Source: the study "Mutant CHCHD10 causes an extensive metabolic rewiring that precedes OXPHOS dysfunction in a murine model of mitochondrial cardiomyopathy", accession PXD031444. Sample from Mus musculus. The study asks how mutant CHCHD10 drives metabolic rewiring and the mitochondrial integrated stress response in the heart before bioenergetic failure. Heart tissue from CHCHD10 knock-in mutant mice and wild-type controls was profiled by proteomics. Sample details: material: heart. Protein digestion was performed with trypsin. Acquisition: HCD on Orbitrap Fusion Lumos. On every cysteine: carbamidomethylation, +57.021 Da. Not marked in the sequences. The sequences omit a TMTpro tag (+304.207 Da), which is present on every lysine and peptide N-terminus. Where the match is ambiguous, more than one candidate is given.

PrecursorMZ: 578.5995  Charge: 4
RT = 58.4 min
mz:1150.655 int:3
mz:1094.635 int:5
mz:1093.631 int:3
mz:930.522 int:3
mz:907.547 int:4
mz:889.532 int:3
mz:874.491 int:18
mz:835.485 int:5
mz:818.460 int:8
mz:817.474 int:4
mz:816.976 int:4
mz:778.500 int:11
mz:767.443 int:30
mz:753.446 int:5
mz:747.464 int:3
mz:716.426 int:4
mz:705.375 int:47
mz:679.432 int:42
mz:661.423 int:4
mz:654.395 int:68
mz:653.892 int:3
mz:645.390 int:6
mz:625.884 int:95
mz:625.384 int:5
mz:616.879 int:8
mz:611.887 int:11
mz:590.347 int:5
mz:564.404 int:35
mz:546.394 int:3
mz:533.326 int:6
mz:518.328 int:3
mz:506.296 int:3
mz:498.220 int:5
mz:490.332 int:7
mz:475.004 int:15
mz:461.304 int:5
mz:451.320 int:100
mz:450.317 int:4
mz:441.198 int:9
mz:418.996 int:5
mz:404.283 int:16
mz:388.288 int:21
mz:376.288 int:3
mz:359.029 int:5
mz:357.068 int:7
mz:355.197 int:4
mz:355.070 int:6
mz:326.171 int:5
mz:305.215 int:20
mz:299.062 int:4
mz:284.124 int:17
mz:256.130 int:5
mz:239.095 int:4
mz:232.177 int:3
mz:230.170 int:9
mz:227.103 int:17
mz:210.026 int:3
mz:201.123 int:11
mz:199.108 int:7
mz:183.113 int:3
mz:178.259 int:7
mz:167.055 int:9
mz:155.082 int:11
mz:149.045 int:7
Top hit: VEGDIKGPEVDIK
Certainty: weak
Competing matches: VEGDLKGPEVDIK - weak
Mass alone cannot separate the I and L versions.
Interpreted peaks (top candidate):
155.082: int(GP)
199.108: int(PE-CO)
227.103: int(PE)
284.124: int(GPE)
305.215: whole tag
326.171: int(PEV)
376.288: a1
404.283: b1
441.198: int(PEVD)
451.320: y1
490.332: int(KG)
533.326: b2
546.394: y2-H2O
564.404: y2
590.347: b3
616.879: b6-H2O(2+)
625.884: b6(2+)
645.390: b7-H2O(2+)
654.395: b7(2+)
661.423: y3-H2O
679.432: y3
705.375: b4
716.426: int(KGPE)
747.464: y8(2+)
767.443: b9(2+)
778.500: y4
816.976: b10(2+)
817.474: b10(2+) isotope
818.460: b5
874.491: b11(2+)
889.532: y5-H2O
907.547: y5